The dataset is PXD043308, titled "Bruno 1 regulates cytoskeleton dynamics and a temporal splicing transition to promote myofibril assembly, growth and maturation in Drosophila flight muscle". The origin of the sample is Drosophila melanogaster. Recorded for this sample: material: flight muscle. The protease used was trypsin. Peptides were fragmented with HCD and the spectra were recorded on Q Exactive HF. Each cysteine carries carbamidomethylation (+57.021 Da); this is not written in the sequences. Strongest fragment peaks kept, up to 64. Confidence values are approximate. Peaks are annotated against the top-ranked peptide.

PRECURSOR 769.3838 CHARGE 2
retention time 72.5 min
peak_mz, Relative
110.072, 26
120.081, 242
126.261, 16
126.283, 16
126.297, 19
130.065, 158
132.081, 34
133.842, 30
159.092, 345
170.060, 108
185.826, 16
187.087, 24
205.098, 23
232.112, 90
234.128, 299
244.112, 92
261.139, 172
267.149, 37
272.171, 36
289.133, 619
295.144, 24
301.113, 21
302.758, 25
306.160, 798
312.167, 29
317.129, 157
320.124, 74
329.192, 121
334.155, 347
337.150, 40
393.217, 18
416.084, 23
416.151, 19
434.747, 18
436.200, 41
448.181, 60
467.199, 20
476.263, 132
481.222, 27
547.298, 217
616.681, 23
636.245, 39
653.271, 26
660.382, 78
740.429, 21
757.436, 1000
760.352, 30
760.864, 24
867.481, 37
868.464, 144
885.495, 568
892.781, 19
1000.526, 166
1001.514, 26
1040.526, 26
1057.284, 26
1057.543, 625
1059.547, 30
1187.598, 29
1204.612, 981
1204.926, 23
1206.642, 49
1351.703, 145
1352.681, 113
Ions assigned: 272.171 (y2) | 329.192 (y3) | 476.263 (y4) | 547.298 (y5) | 660.382 (y6) | 757.436 (y7) | 885.495 (y8) | 1000.526 (y9) | 1057.543 (y10) | 1204.612 (y11) | 334.155 (b2) | 481.222 (b3) | 653.271 (b5) | 312.167 (y3-NH3) | 868.464 (y8-NH3) | 306.160 (a2) | 760.864 (precursor-NH3²⁺) | 205.098 (internal-FG) | 267.149 (internal-FF-CO) | 295.144 (internal-FF) | 301.113 (internal-GDQ) | 320.124 (internal-FGD) | 448.181 (internal-FGDQ) | 120.081 (imm(F)) | 159.092 (imm(W))
Ranking:
1. WFFGDQPIAFGPR (99%)
PTMs: none
Bonds covered: 10 of 12
Protein: Stretchin-Mlck, isoform R (Strn-Mlck, A1ZA73)
Organism: Drosophila melanogaster
Measured neutral mass: 1536.753 Da